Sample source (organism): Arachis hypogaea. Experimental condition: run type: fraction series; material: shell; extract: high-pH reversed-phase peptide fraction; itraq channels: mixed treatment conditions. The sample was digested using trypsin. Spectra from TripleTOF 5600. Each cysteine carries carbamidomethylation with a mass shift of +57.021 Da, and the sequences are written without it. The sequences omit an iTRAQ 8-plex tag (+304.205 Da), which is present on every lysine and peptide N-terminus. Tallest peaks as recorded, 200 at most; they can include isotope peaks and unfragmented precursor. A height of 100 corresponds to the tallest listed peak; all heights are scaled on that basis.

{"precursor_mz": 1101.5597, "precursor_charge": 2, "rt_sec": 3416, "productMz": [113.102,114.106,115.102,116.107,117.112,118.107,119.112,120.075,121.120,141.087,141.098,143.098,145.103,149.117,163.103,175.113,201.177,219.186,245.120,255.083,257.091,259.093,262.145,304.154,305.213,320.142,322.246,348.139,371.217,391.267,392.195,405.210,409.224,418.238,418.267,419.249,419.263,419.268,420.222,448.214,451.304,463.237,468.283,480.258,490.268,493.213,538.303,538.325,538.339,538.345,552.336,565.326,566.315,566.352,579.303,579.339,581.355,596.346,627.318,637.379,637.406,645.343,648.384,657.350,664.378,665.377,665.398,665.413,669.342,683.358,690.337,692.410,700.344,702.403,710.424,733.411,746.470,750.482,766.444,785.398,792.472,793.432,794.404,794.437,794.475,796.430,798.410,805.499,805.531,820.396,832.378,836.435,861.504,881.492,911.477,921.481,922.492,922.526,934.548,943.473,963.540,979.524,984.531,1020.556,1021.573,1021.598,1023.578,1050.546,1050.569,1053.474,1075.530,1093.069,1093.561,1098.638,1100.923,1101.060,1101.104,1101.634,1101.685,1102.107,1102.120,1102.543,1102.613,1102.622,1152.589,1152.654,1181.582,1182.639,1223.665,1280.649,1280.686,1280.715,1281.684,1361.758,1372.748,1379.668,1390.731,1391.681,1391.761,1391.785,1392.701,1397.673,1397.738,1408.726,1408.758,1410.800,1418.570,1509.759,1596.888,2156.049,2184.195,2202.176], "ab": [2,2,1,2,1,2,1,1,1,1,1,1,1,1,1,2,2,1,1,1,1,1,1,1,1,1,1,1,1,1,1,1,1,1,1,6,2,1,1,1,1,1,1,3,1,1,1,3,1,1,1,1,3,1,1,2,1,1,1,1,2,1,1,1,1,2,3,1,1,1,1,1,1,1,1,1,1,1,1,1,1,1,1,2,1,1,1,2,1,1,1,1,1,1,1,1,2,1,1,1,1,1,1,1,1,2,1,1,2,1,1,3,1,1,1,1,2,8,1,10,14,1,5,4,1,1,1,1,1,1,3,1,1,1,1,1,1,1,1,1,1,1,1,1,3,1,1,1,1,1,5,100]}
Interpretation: NFVEQGAMSELIVAFSR [0.99]
PTMs: only the fixed ones | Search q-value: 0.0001 | Residues the ladder does not order: I12-V13, F15-R17
Peaks accounted for: tag reporter 113.102, tag reporter 114.106, tag reporter 115.102, tag reporter 116.107, tag reporter 117.112, tag reporter 118.107, tag reporter 119.112, tag reporter 121.120, y2-NH3 245.120, whole tag 305.213, a1 391.267, y3-NH3 392.195, y3 409.224, b1 419.249, y4-NH3 463.237, y4 480.258, a2 538.325, b2 566.315, a3 637.406, b3 665.398, y6 692.410, a4 766.444, b4 794.437, y7 805.499, b5 922.492, y8 934.548, b6 979.524, y9 1021.573, b7 1050.569, p-NH3++ 1093.069, p-NH3++ isotope 1093.561, y10 1152.589, b8 1181.582, y11 1223.665, y12 1280.649, b10-H2O 1379.668, y13-H2O 1390.731, y13-NH3 1391.681, b10 1397.673, y13 1408.726